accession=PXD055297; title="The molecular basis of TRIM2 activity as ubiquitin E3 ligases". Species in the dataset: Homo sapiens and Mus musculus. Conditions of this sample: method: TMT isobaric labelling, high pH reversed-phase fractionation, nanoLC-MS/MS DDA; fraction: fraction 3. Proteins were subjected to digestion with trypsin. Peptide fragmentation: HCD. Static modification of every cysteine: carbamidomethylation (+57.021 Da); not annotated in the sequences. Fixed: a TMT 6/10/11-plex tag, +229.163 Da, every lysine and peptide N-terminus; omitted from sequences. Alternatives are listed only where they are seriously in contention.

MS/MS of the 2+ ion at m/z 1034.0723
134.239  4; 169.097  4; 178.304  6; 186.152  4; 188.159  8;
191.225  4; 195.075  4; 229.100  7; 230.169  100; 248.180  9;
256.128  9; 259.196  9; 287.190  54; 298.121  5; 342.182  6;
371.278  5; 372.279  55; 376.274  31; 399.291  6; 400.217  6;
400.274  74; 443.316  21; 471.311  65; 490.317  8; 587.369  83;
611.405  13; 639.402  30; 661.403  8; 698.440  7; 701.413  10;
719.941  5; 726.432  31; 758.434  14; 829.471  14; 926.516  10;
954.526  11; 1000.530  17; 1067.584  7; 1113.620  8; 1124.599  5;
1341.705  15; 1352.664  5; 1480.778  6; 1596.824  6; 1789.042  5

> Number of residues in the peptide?
Residues: 17.

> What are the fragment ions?
- 376.274: y1 +K
- 490.317: y2 +N
- 587.369: y3 +P
- 701.413: y4 +N
- 758.434: y5 +G
- 829.471: y6 +A
- 1000.530: y8 +GN
- 1113.620: y9 +L
- 1341.705: y11 +PM
- 1596.824: y14 +PAS
- 287.190: b1 +G
- 400.274: b2 +I
- 471.311: b3 +A
- 639.402: b5 +PA
- 726.432: b6 +S
- 954.526: b8 +PM
- 1480.778: b14
- 259.196: a1
- 372.279: a2
- 443.316: a3
- 611.405: a5
- 698.440: a6
- 169.097: AP internal
- 229.100: PM internal
- 256.128: PAS internal
- 342.182: PML internal
- 230.169: intact tag

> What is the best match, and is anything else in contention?
GIAPASPMLGNAGNPNK
ID confidence: 0.99

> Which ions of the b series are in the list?
b1, b2, b3, b5, b6, b8 and b14.